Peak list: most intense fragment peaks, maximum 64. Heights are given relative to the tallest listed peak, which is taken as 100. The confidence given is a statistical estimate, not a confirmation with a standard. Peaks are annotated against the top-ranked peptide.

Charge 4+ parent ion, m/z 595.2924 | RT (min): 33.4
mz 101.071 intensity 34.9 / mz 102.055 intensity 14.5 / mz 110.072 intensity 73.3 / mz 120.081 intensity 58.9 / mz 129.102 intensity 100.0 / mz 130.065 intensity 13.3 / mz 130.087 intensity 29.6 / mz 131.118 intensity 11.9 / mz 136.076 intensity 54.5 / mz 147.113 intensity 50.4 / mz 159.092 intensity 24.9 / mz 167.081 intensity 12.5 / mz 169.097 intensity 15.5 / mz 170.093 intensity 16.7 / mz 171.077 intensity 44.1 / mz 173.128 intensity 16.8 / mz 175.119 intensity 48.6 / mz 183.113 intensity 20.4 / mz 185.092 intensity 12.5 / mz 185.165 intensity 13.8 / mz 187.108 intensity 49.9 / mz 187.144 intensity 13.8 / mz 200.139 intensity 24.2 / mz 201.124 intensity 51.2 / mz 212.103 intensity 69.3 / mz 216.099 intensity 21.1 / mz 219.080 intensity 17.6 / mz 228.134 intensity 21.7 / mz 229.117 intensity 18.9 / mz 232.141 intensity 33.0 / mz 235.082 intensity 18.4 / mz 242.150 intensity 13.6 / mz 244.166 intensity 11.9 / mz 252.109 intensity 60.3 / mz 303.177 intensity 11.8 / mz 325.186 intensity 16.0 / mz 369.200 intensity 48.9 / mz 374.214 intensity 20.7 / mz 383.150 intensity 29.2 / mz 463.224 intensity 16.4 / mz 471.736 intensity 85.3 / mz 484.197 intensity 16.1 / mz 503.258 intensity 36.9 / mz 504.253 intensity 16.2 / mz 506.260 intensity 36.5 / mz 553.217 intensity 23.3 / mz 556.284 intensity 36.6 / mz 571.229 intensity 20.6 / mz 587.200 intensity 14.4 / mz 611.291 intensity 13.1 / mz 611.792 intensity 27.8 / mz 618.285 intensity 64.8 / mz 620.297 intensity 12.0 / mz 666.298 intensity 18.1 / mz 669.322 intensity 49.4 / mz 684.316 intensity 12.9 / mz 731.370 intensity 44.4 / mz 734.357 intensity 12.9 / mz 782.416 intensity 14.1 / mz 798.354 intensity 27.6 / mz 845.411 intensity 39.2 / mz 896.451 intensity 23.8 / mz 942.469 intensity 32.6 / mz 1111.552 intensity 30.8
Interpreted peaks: y1 +R (175.119), y2 +G (232.141), y3 +H (369.200), y4 +H (506.260), y5 +Y (669.322), y7 +NI (896.451), y10++ +QSQ (620.297), y12++ +DL (734.357), b2 +NH (252.109), b3 +M (383.150), b4 +T (484.197), b5 +S (571.229), b6 +L (684.316), b7 +N (798.354), y10-NH3++ (611.792), b2-NH3 (235.082), b5-H2O (553.217), b6-H2O (666.298), immonium Q (101.071), immonium H (110.072), immonium Y (136.076)
Candidates:
1. NHMTSLNLDLQSQNIYHHGR (confidence 99%)
Modifications: none; Elemental formula: C100H156N34O32S; Precursor mass error: +2.5 ppm; Explained intensity: 35%; Cleavages seen: 14 of 19; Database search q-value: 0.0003; Protein's organism: Homo sapiens; Observed mass: 2377.140 Da; Residues whose order the peaks leave open: N1-H2, D9-L10, Q11-Q13, N14-I15

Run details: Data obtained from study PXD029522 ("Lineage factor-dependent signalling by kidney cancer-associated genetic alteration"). The biological source of the sample is Homo sapiens. Experimental condition: material: cells; health: clear cell renal cell carcinoma; treatment: anti-PAX8 pull-down. The enzyme used for digestion was trypsin. Which instrument and fragmentation? Q Exactive and HCD.